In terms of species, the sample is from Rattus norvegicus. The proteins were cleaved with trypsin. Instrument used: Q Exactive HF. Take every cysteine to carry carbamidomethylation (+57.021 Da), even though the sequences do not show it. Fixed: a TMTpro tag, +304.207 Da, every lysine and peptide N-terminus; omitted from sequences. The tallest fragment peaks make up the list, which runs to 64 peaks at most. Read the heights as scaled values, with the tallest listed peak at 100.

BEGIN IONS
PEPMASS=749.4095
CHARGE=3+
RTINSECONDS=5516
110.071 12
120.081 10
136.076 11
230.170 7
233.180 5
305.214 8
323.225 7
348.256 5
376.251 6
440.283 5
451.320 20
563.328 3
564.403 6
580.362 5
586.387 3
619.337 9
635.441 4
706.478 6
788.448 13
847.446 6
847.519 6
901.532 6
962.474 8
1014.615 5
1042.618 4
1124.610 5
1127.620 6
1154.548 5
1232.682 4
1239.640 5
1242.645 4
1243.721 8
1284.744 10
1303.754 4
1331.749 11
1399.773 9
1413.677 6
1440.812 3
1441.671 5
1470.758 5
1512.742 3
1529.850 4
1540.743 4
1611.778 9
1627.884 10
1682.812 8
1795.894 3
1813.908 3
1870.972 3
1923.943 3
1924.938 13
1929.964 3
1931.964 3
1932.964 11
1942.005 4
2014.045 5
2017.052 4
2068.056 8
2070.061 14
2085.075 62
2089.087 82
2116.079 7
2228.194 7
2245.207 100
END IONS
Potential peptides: {"AQDLDDLENTVAALK plus a sodium ion in place of a proton (+21.982 Da), site not determined": "90%"}
Peak assignments: 451.320 -> y1 | 564.403 -> y2 | 635.441 -> y3 | 706.478 -> y4 | 1284.744 -> y9 | 1399.773 -> y10 | 1627.884 -> y12 | 1870.972 -> y14 | 376.251 -> b1 | 619.337 -> b3 | 847.446 -> b5 | 962.474 -> b6 | 1441.671 -> b10 | 1540.743 -> b11 | 1611.778 -> b12 | 1682.812 -> b13 | 1795.894 -> b14 | 348.256 -> a1 | 1413.677 -> a10 | 1512.742 -> a11 | 305.214 -> tag ion